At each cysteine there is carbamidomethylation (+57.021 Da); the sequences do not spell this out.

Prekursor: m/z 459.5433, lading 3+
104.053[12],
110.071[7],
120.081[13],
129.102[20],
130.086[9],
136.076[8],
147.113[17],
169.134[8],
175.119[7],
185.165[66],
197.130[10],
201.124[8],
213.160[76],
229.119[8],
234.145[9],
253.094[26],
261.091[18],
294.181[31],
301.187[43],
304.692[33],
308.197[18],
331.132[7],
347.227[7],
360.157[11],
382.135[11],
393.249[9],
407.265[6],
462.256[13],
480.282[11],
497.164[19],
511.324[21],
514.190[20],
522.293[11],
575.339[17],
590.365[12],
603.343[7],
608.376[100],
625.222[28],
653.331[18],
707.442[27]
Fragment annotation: 147.113 y(1) +K, 294.181 y(2) +F, 393.249 y(3) +V, 197.130 y(3)²⁺, 522.293 y(4) +E, 653.331 y(5) +M, 253.094 b(2) +DH, 382.135 b(3) +E, 497.164 b(4) +D, 625.222 b(5) +Q, 129.102 y(1)-H2O, 130.086 y(1)-NH3, 360.157 int(VME), 104.053 M immonium, 110.071 H immonium, 120.081 F immonium
Suggested sequence: DHEDQVMEVFK (confidence 99%)
Chemical formula: C59H89N15O21S | Error: +0.2 ppm | Matched intensity: 32% | Backbone bonds with an ion: 9 of 10 | From protein: UspA domain-containing protein (DPMN_108951, A0A9D4K9E3) | Measured neutral mass: 1375.608 Da | Stretches of unproven order: D1-H2
Another precursor seems to contribute: IVVPPLPGK (2+), giving 213.160 b(2), 301.187 y(3), 511.324 y(5), 608.376 y(6), 707.442 y(7)

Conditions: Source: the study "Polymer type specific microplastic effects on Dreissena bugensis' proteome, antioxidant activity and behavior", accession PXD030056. Taxon: Dreissena rostriformis bugensis. Proteolysis was carried out with trypsin. Recorded on Q Exactive HF-X.